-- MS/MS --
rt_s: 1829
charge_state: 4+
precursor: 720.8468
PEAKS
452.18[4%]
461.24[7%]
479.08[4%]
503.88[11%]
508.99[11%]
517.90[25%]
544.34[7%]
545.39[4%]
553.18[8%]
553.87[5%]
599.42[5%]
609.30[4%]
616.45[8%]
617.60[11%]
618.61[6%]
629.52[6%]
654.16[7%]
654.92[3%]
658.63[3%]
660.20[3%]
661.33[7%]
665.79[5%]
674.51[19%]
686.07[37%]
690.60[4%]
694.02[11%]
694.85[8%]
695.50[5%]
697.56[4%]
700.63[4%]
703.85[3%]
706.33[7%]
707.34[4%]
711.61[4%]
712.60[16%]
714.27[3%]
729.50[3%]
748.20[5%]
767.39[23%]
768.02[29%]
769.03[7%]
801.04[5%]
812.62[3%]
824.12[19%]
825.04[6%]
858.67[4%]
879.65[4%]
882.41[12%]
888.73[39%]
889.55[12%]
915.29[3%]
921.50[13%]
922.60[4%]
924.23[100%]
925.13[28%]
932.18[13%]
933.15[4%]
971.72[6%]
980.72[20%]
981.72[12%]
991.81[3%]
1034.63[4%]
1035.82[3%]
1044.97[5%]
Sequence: AREEGYSQIAELFEETATNEKEHAK (0.90)
Formula: C123H190N34O46
Monoisotopic mass: 2879.3573 Da
Residues whose order the peaks leave open: A1-Y6, S7-Q8, A10-E11, E14-K25
Fragment assignments:
  694.02 y12^2
  767.39 y13^2
  824.12 y14^2
  924.23 y16^2
  616.45 y16^3
  980.72 y17^2
  706.33 b6
  921.50 b8
  1034.63 b9
  517.90 b9^2
  674.51 b12^2
  888.73 y15^2 or b23^3
  707.34 b6 M+1
  922.60 b8 M+1
  1035.82 b9 M+1

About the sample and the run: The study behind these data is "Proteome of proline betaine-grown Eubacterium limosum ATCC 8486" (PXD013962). Sample from Eubacterium limosum. Experimental condition: strain: ATCC 8486; material: cells; medium: defined medium with 50 mM proline betaine; treatment: growth substrate proline betaine. Cleaved with trypsin. Acquisition was done on Orbitrap Fusion. Fragments were measured at unit resolution, so match them within 0.5 m/z.